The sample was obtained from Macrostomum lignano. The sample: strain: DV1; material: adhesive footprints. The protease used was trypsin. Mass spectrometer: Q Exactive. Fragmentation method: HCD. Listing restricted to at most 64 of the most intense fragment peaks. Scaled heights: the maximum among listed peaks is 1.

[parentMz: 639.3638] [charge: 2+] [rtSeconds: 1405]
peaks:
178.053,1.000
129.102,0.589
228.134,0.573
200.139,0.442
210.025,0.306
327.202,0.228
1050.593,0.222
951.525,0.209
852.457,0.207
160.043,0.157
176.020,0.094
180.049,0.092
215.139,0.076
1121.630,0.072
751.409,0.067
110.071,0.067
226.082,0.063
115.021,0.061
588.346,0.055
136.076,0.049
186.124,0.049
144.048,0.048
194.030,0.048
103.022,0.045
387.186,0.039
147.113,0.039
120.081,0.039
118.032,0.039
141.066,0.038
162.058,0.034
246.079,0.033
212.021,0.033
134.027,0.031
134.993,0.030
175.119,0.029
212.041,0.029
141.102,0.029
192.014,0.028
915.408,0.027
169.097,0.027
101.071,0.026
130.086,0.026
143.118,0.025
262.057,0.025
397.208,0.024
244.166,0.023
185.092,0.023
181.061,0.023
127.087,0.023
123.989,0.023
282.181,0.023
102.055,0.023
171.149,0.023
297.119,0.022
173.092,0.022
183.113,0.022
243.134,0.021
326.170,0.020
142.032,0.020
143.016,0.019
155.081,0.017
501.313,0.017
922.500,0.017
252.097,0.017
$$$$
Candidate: [+57.0215]-VAVVTYSTRPK, probability 80%; or something unlisted, probability 20%
Explained peaks:
- 129.102: a1
- 228.134: b2
- 200.139: a2
- 327.202: b3
- 1050.593: y9
- 951.525: y8
- 852.457: y7
- 1121.630: y10
- 751.409: y6
- 588.346: y5
- 136.076: imm(Y)
- 147.113: y1
- 130.086: y1-NH3
- 244.166: y2
- 501.313: y4